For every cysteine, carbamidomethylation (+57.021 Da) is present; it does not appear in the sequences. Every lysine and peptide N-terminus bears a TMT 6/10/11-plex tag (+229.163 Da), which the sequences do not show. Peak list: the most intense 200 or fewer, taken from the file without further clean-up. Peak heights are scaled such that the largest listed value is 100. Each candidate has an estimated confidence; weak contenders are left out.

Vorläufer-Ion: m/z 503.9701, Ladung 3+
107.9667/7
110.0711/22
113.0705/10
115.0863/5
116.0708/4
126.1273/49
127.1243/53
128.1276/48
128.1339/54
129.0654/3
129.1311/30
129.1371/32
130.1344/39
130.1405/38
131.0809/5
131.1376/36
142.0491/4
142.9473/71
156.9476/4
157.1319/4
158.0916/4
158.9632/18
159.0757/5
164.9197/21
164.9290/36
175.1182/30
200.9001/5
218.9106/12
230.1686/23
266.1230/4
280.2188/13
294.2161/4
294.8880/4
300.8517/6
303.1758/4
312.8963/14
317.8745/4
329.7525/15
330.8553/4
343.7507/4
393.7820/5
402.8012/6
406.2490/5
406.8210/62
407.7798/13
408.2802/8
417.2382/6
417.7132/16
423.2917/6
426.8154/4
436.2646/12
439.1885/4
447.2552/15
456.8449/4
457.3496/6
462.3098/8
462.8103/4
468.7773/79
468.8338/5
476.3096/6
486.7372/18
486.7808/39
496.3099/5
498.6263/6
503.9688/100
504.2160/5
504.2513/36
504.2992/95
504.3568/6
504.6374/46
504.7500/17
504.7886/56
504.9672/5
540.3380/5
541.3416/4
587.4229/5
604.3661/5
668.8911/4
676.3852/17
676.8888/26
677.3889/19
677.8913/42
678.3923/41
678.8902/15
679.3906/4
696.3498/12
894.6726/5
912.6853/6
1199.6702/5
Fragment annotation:
| m/z | ion |
|---|---|
| 503.9688 | parent+++ |
| 504.2992 | parent+++ iso1 |
| 128.1339 | tag reporter |
| 127.1243 | tag reporter |
| 126.1273 | tag reporter |
| 128.1276 | tag reporter |
| 504.6374 | parent+++ iso2 |
| 130.1344 | tag reporter |
| 130.1405 | tag reporter |
| 131.1376 | tag reporter |
| 129.1371 | tag reporter |
| 129.1311 | tag reporter |
| 175.1182 | y1 |
| 230.1686 | intact tag |
| 110.0711 | Imm-H |
| 407.7798 | b3++ |
| 696.3498 | y5 |
| 408.2802 | b3++ iso1 |
| 476.3096 | b4++ |
| 604.3661 | b6++ |
| 587.4229 | b1 |
| 540.3380 | b5++ |
| 504.9672 | parent+++ iso3 |
| 343.7507 | b2++ |
| 158.0916 | y1-NH3 |
| 294.2161 | b1++ |
| 303.1758 | y2 |
Hits:
1) KVQHQQQR | fairly high, 90%
Modified residues: only the fixed ones; Elemental formula: C59[13C]8H114N20[15N]2O17; Precursor mass error: -3.7 ppm; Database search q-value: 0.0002; Species: Mus musculus

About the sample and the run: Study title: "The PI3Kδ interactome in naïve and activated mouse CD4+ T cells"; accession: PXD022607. Species of origin: Mus musculus. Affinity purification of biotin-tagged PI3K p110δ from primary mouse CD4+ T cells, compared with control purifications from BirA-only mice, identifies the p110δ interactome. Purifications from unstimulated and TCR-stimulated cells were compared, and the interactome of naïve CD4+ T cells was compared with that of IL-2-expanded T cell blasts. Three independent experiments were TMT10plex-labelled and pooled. Recorded for this sample: material: CD4+ T cell blasts; extract: streptavidin affinity purification; mixed: p110δ-AviTag vs control pull-down, unstimulated vs TCR-stimulated. For digestion, trypsin was used. The instrument was Q Exactive Plus, and the fragmentation method was HCD.